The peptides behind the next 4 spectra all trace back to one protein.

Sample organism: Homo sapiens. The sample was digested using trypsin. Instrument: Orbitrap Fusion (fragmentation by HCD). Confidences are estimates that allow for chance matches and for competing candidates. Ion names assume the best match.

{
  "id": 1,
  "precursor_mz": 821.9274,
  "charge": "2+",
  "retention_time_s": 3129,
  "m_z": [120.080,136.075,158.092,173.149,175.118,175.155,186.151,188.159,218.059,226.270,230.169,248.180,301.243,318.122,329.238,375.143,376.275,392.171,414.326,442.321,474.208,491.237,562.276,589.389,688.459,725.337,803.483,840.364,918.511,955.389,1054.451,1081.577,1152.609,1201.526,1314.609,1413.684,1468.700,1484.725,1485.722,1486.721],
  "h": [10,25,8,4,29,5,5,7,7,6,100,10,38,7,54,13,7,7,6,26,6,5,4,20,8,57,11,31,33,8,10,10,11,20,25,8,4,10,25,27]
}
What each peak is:
ion	m/z
cleaved tag	230.17
y6	725.34
b1	329.24
a1	301.24
b6	918.51
y7	840.36
y1	175.12
b2	442.32
imm(Y)	136.08
y11	1314.61
y10	1201.53
b3	589.39
y3-17	375.14
b5	803.48
b8	1152.61
y9	1054.45
b7	1081.58
imm(F)	120.08
b4	688.46
y1-17	158.09
y8	955.39
y2-17	318.12
int GC[Carbamidomethyl]	218.06
y3	392.17
y4-17	474.21
a2	414.33
y4	491.24
y5	562.28
Likeliest peptide: [TMT6plex]-VIFVDDYAVGC[Carbamidomethyl]R
Confidence in the match: near certain, 99%
Competing matches: nothing close

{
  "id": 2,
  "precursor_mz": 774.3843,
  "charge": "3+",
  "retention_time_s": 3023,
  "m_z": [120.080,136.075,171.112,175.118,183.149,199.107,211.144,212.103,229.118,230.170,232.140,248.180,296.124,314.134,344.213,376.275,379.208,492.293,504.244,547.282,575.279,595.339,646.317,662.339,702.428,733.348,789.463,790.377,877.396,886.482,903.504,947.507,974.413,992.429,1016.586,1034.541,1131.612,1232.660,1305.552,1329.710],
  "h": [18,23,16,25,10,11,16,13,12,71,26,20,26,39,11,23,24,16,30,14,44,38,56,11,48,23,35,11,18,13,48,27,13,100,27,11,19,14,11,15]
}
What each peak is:
ion	m/z
b8	992.43
cleaved tag	230.17
b4	646.32
y8	903.50
y6	702.43
b3	575.28
int DPT	314.13
y7	789.46
b2	504.24
y9	1016.59
y2	232.14
int DPT-18	296.12
y1	175.12
y3	379.21
b5	733.35
y10	1131.61
imm(F)	120.08
b7	877.40
y4	492.29
int PL	211.14
int PT-28	171.11
y12	1329.71
a3	547.28
y11	1232.66
y8-17	886.48
b8-18	974.41
int DL	229.12
int PT	199.11
b1	344.21
b6	790.38
b11	1305.55
int PL-28	183.15
Likeliest peptide: [TMT6plex]-NC[Carbamidomethyl]AASGSDPTDLNSPLLFGR
Confidence in the match: near certain, 99%
Competing matches: nothing close

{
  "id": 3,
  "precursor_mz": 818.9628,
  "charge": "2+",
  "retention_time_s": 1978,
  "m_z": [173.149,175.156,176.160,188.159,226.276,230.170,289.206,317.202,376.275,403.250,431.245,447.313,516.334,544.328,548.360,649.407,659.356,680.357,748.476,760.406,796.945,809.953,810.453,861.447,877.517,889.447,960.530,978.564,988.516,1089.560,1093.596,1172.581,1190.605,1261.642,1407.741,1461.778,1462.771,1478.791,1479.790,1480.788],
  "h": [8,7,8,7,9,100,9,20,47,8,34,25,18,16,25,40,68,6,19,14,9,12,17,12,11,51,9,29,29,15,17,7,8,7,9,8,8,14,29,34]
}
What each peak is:
ion	m/z
cleaved tag	230.17
b4	659.36
b6	889.45
y1	376.28
y4	649.41
b2	431.25
b7	988.52
y7	978.56
y2	447.31
y3	548.36
b1	317.20
y5	748.48
a3	516.33
precursor-17(2+)	810.45
y8	1093.60
b3	544.33
b8	1089.56
b5	760.41
a6	861.45
precursor-18(2+)	809.95
y6	877.52
a1	289.21
a2	403.25
b9	1190.61
b10	1261.64
Likeliest peptide: [TMT6plex]-SNLDTEVTTAK[TMT6plex]
Confidence in the match: near certain, 99%
Competing matches: nothing close

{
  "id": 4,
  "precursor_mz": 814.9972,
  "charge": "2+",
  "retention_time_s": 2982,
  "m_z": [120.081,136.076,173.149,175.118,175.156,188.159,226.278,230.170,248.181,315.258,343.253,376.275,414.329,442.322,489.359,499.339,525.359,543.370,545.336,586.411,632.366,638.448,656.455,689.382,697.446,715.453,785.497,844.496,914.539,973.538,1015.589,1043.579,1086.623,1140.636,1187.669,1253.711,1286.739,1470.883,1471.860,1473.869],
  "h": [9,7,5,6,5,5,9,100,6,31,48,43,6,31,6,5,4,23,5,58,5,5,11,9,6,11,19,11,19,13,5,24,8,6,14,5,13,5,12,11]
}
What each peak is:
ion	m/z
cleaved tag	230.17
y3	586.41
b1	343.25
y1	376.28
b2	442.32
a1	315.26
b7	1043.58
b3	543.37
b5	785.50
b6	914.54
y8	1187.67
y9	1286.74
y6	973.54
b4	656.46
y4	715.45
y5	844.50
y7	1086.62
y2	489.36
y4-18	697.45
a2	414.33
b8	1140.64
a7	1015.59
b9	1253.71
b4-18	638.45
b3-18	525.36
Likeliest peptide: [TMT6plex]-IVTLEEEPIK[TMT6plex]
Confidence in the match: near certain, 99%
Competing matches: nothing close

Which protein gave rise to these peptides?
Dual E2 ubiquitin-conjugating enzyme/E3 ubiquitin-protein ligase BIRC6 (BIRC6, Q9NR09).